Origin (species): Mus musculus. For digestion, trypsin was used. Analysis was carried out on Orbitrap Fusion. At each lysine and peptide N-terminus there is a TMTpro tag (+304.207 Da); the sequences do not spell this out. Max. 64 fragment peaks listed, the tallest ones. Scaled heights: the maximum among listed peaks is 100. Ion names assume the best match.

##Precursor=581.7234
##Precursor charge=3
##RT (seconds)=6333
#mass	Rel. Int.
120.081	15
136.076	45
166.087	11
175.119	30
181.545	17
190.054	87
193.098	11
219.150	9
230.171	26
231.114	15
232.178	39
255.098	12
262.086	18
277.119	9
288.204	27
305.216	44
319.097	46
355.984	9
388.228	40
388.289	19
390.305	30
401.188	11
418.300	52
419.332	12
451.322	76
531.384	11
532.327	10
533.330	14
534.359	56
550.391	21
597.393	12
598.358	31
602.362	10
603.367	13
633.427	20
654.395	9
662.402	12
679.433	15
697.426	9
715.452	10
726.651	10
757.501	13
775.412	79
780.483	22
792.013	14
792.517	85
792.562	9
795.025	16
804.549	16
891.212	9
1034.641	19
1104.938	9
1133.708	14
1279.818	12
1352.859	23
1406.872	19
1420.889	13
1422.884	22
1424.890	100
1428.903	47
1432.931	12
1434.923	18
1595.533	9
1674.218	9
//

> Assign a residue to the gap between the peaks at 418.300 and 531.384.
Observed difference: 113.084. Matching residue: leucine or isoleucine (L/I). Residue mass: 113.084.

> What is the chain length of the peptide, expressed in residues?
Peptide length = 7 residues.

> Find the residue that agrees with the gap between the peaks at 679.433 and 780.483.
Measured gap 101.050 versus residue mass 101.048: a match to threonine (T).

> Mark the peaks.
451.322 y1 +K; 550.391 y2 +V; 679.433 y3 +E; 780.483 y4 +T; 418.300 b1 +I; 531.384 b2 +I; 597.393 b5(2+) +KTE; 662.402 y3-NH3; 390.305 a1; 305.216 whole tag

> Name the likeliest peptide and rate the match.
- IIKTEVK [99%]

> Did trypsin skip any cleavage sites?
Uncut after K3; total 1.

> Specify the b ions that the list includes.
b1, b2 and b5.

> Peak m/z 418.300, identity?
You are looking at b1 at m/z 418.300, which corresponds to the first residue (I), charge 1+.

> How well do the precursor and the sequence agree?
Calculated m/z: 581.7235; error: -0.2 ppm.